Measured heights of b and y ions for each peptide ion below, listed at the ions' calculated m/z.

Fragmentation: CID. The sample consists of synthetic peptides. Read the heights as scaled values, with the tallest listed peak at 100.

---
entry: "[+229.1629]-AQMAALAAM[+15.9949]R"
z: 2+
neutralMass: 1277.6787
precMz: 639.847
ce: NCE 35
m_z: [301.207, 322.154, 360.197, 393.191, 429.266, 464.229, 489.747, 560.306, 577.313, 648.350, 702.381, 719.387, 815.465, 850.427, 886.502, 957.539, 978.486, 1104.574]
rel_int: [66, 4, 2, 6, 53, 17, 2, 48, 33, 11, 100, 32, 93, 27, 93, 68, 40, 23]
ion: ["b1", "y2", "y7²⁺", "y3", "b2", "y4", "y9²⁺", "b3", "y5", "y6", "b5", "y7", "b6", "y8", "b7", "b8", "y9", "b9"]

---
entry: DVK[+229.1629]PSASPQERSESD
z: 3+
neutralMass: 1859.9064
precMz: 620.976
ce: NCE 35
m_z: [215.103, 221.077, 286.684, 335.210, 350.119, 361.651, 378.726, 414.245, 437.151, 457.761, 474.207, 506.287, 517.723, 553.241, 570.317, 572.361, 593.253, 596.757, 645.284, 669.413, 712.888, 722.295, 756.445, 820.926, 827.482, 850.354, 864.442, 914.514, 947.406, 1011.567, 1034.438, 1105.476]
rel_int: [3, 8, 5, 2, 1, 2, 5, 37, 1, 73, 75, 15, 8, 11, 29, 84, 12, 12, 100, 3, 7, 6, 13, 71, 5, 2, 15, 22, 28, 1, 24, 2]
ion: ["b2", "y2", "b3²⁺", "b4²⁺", "y3", "y6²⁺", "b5²⁺", "b6²⁺", "y4", "b7²⁺", "y8²⁺", "b8²⁺", "y9²⁺", "y10²⁺", "b9²⁺", "b3", "y5", "y11²⁺", "y12²⁺", "b4", "b11²⁺", "y6", "b5", "b13²⁺", "b6", "y7", "b14²⁺", "b7", "y8", "b8", "y9", "y10"]

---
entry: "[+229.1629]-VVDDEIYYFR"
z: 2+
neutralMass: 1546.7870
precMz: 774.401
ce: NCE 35
m_z: [322.187, 329.239, 428.307, 445.724, 485.251, 543.334, 560.751, 648.314, 658.361, 761.398, 787.404, 890.441, 900.488, 1005.468, 1063.551, 1120.495, 1219.563, 1226.614, 1373.683]
rel_int: [2, 29, 16, 3, 6, 100, 2, 10, 94, 40, 36, 93, 36, 91, 32, 21, 58, 22, 15]
ion: ["y2", "b1", "b2", "y6²⁺", "y3", "b3", "y8²⁺", "y4", "b4", "y5", "b5", "y6", "b6", "y7", "b7", "y8", "y9", "b8", "b9"]

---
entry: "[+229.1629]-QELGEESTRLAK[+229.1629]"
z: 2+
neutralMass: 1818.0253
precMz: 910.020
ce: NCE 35
m_z: [358.229, 376.276, 447.313, 452.793, 487.271, 517.314, 560.397, 581.835, 600.355, 610.346, 630.325, 657.377, 666.888, 686.867, 716.498, 722.386, 731.409, 786.419, 817.546, 904.578, 915.462, 1002.494, 1033.620, 1103.542, 1162.663, 1219.684, 1259.643, 1332.768, 1372.727, 1443.764, 1461.811]
rel_int: [32, 36, 20, 9, 100, 11, 25, 3, 36, 5, 13, 32, 67, 20, 24, 37, 45, 93, 21, 16, 19, 8, 69, 7, 15, 77, 20, 63, 8, 43, 49]
ion: ["b1", "y1", "y2", "y6²⁺", "b2", "y7²⁺", "y3", "y8²⁺", "b3", "y9²⁺", "b9²⁺", "b4", "y10²⁺", "b10²⁺", "y4", "b11²⁺", "y11²⁺", "b5", "y5", "y6", "b6", "b7", "y7", "b8", "y8", "y9", "b9", "y10", "b10", "b11", "y11"]

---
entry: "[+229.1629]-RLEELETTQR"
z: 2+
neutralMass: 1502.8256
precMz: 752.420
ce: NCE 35
m_z: [303.178, 386.271, 404.225, 435.766, 499.355, 500.287, 503.246, 505.273, 550.811, 601.335, 628.398, 634.315, 665.364, 757.441, 870.525, 876.442, 999.567, 1005.485, 1100.615, 1118.569, 1201.663, 1329.721]
rel_int: [7, 33, 11, 4, 11, 22, 15, 100, 11, 19, 63, 15, 70, 30, 19, 56, 78, 15, 11, 63, 11, 41]
ion: ["y2", "b1", "y3", "b5²⁺", "b2", "b6²⁺", "y8²⁺", "y4", "b7²⁺", "b8²⁺", "b3", "y5", "b9²⁺", "b4", "b5", "y7", "b6", "y8", "b7", "y9", "b8", "b9"]

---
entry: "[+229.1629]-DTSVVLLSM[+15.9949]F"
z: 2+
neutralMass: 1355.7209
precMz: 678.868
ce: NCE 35
m_z: [313.122, 400.154, 513.238, 533.277, 626.322, 632.345, 725.390, 731.414, 844.498, 911.491, 957.582, 1044.614]
rel_int: [13, 60, 84, 1, 28, 13, 10, 36, 45, 1, 100, 25]
ion: ["y2", "y3", "y4", "b3", "y5", "b4", "y6", "b5", "b6", "y8", "b7", "b8"]

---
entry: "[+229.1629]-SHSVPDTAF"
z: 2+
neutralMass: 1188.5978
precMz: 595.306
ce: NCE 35
m_z: [320.684, 338.171, 426.724, 454.261, 477.248, 512.767, 541.293, 550.251, 640.362, 649.319, 852.441, 953.489]
rel_int: [1, 1, 6, 4, 18, 47, 5, 71, 100, 2, 5, 1]
ion: ["b4²⁺", "y3", "b6²⁺", "b2", "b7²⁺", "b8²⁺", "b3", "y5", "b4", "y6", "b6", "b7"]